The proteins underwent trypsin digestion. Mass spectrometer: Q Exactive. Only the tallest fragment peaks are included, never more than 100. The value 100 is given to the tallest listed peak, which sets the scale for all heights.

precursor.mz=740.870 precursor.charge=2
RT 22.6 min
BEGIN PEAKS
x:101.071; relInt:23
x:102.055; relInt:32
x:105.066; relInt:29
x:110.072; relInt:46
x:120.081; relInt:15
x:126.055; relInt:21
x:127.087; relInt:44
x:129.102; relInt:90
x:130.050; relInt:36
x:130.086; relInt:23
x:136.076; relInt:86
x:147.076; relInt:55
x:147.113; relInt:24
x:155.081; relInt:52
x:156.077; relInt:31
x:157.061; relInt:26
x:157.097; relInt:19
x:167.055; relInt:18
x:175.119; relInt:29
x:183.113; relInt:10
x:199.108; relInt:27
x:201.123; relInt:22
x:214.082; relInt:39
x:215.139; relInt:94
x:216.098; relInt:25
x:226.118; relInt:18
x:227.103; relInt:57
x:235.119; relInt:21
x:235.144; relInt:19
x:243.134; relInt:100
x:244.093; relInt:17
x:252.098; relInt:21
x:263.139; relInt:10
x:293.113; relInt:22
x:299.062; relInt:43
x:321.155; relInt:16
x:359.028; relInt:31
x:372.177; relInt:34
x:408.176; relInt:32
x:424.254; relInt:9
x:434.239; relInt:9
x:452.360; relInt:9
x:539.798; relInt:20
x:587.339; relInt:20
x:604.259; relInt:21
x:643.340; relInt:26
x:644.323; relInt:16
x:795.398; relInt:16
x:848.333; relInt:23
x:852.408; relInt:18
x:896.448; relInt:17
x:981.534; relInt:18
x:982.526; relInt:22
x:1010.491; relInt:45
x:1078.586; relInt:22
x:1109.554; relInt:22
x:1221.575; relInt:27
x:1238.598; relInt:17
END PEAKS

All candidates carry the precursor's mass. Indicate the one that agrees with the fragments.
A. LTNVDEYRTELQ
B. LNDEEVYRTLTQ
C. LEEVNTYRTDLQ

C (LEEVNTYRTDLQ).

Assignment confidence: secure
Peak assignments: imm Q at 101.071, imm E at 102.055, y1-NH3+ at 130.050, imm Y at 136.076, y1+ at 147.076, a2+ at 215.139, b2+ at 243.134, b3+ at 372.177, y6+ at 795.398, y7+ at 896.448, y8+ at 1010.491, y9+ at 1109.554, b10+ at 1221.575, y10+ at 1238.598